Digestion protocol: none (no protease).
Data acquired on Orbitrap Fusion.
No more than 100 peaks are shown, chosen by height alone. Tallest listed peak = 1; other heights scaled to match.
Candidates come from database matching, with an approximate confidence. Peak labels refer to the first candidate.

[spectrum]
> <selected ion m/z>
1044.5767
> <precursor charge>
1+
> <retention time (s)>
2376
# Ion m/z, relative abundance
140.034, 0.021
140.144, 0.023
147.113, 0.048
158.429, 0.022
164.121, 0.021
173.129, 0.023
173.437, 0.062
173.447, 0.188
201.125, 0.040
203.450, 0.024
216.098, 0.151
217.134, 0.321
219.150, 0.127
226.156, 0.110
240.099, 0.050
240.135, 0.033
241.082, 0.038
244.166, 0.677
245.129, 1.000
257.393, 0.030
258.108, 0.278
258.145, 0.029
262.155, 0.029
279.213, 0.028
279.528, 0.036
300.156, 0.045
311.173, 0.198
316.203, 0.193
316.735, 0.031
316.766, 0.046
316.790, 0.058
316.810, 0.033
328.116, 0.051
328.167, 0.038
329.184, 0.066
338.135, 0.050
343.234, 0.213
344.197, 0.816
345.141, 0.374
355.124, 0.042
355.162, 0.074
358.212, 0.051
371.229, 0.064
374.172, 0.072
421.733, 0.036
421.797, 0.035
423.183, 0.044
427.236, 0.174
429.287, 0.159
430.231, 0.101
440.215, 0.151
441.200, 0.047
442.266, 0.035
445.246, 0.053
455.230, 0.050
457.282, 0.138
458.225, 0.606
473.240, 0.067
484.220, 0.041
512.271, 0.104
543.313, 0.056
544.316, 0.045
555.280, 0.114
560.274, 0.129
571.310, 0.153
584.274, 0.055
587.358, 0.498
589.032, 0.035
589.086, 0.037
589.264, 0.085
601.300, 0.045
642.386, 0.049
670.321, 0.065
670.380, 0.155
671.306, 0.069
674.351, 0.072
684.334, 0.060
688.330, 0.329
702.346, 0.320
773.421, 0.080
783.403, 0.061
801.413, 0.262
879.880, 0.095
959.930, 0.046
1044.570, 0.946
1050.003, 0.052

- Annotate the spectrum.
  147.113 [y1+ +K], 244.166 [y2+ +P], 343.234 [y3+ +V], 587.358 [y5+ +PF], 201.125 [b2+ +IS], 329.184 [b3+ +Q], 458.225 [b4+ +E], 555.280 [b5+ +P], 702.346 [b6+ +F], 801.413 [b7+ +V], 226.156 [y2-H2O+], 440.215 [b4-H2O+], 441.200 [b4-NH3+], 684.334 [b6-H2O+], 783.403 [b7-H2O+], 173.129 [a2+], 430.231 [a4+], 674.351 [a6+], 773.421 [a7+], 1044.570 [prec+], 344.197 [int. PFV], 345.141 [int. SQE], 355.162 [int. QEP], 374.172 [int. EPF], 473.240 [int. EPFV]

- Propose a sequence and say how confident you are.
  1. ISQEPFVPK, almost certain, 99%

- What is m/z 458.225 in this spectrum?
  The ion b4+ accounts for m/z 458.225: the first 4 residues (ISQE), charge 1+.

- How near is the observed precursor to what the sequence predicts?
  Theoretical m/z = 1044.5724, thus error = +4.1 ppm.

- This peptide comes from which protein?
  Targeting protein for Xklp2 (TPX2, Q9ULW0), residues 633 to 641.